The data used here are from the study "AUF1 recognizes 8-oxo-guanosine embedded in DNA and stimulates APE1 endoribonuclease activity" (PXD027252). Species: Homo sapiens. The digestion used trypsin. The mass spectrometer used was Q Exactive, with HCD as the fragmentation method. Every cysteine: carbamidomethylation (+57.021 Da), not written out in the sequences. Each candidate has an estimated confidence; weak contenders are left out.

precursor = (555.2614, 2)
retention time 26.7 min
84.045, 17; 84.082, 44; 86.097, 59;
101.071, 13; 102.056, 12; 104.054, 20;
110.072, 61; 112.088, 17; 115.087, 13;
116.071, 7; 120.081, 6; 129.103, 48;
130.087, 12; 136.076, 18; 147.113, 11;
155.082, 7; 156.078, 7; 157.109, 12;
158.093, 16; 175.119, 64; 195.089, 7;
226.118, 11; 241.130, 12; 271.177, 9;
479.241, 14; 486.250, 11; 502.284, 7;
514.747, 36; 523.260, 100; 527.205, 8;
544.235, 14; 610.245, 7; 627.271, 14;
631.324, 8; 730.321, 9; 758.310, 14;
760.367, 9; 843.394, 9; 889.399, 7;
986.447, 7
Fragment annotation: 175.119 y1 +R, 544.235 b4, 157.109 y1-H2O, 158.093 y1-NH3, 271.177 y2-NH3, 502.284 y4-CH4SO, 631.324 y5-CH4SO, 760.367 y6-CH4SO, 527.205 b4-NH3, 627.271 b5-CH4SO, 758.310 b6-CH4SO, 523.260 precursor-CH4SO++, 84.045 imm E-H2O, 86.097 imm L/I, 102.056 imm E, 104.054 imm M, 112.088 imm R-NH3
ID: REEEM[+15.9949]MIR (prob. 55%); else REEEMM[+15.9949]IR (prob. 35%)
Localization is not certain.
Protein match: Splicing factor, proline- and glutamine-rich (SFPQ, P23246); Position in protein: 574-581